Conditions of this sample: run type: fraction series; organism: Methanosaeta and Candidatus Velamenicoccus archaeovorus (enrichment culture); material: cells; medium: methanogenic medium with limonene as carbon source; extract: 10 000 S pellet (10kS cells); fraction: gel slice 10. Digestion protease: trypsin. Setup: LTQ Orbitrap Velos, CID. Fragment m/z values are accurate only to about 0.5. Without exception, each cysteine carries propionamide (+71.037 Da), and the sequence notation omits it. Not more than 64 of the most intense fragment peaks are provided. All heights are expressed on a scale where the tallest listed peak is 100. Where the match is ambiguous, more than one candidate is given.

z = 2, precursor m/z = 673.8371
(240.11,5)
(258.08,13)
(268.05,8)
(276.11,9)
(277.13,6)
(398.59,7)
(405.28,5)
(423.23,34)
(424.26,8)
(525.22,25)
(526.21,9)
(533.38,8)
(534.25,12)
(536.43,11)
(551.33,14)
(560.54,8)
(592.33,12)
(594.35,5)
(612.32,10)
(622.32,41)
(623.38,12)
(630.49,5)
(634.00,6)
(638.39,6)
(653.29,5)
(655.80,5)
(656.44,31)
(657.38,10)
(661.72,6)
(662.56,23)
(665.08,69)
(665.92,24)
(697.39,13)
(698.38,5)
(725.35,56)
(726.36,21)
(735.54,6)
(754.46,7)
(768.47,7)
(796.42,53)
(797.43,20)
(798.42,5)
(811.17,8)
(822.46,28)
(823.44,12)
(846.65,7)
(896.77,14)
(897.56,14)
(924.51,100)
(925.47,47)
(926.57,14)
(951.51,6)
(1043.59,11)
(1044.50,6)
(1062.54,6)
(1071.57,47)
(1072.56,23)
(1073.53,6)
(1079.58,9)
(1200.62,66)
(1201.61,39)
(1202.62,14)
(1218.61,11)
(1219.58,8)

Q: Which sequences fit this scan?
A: (pyro)-QRQESIAQFEK (prob. 99%)

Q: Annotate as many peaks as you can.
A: a2+ 240.11; y2-H2O+ 258.08; b2+ 268.05; y2+ 276.11; y3-H2O+ 405.28; y3+ 423.23; y3+ isotope 424.26; b4+ 525.22; b4+ isotope 526.21; y4-H2O+ 533.38; y4-NH3+ 534.25; b9++ 536.43; y4+ 551.33; b5-H2O+ 594.35; b5+ 612.32; y5+ 622.32; y5+ isotope 623.38; precursor-H2O++ 665.08; a6+ 697.39; b6+ 725.35; b6+ isotope 726.36; y6+ 735.54; a7+ 768.47; b7+ 796.42; b7+ isotope 797.43; y7+ 822.46; y7+ isotope 823.44; b8+ 924.51; b8+ isotope 925.47; y8+ 951.51; a9+ 1043.59; y9-NH3+ 1062.54; b9+ 1071.57; b9+ isotope 1072.56; y9+ 1079.58; b10+ 1200.62; b10+ isotope 1201.61; y10-NH3+ 1218.61; y10-NH3+ isotope 1219.58